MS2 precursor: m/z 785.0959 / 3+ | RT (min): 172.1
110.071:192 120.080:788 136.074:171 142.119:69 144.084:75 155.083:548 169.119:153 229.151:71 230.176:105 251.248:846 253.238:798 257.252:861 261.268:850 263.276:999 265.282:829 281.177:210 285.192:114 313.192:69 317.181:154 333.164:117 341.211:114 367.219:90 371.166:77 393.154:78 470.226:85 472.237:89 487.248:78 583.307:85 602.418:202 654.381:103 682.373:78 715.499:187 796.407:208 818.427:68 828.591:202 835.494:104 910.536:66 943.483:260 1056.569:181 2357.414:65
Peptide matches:
1. (tmtpro)-DYVNFLLVQGGVGSLPGISN	0.85
2. something else	0.15
PTMs: a TMTpro tag on the N-terminus
Chemical formula: C101[13C]7H170N24[15N]2O32
Calculated mass: 2352.2650 Da
Precursor mass error: +0.4 ppm
Bonds covered: 6 of 19
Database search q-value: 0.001
Peptide ends: one end was not made by the enzyme
Residues the ladder does not order: D1-Y2, L7-L15, P16-N20
Fragment matches:
mz,ion
487.248,y5
583.307,b2
682.373,b3
796.407,b4
943.483,b5
1056.569,b6
470.226,y5-NH3
654.381,a3
120.080,immonium F
136.074,immonium Y

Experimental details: The specimen is from Cricetulus griseus. The sample: run type: fraction series; strain: CHO-K1 GS; material: cells; extract: tryptic peptides, high pH reversed-phase fraction; fraction: fraction 4. Digestion was done with trypsin. Recorded on timsTOF Pro.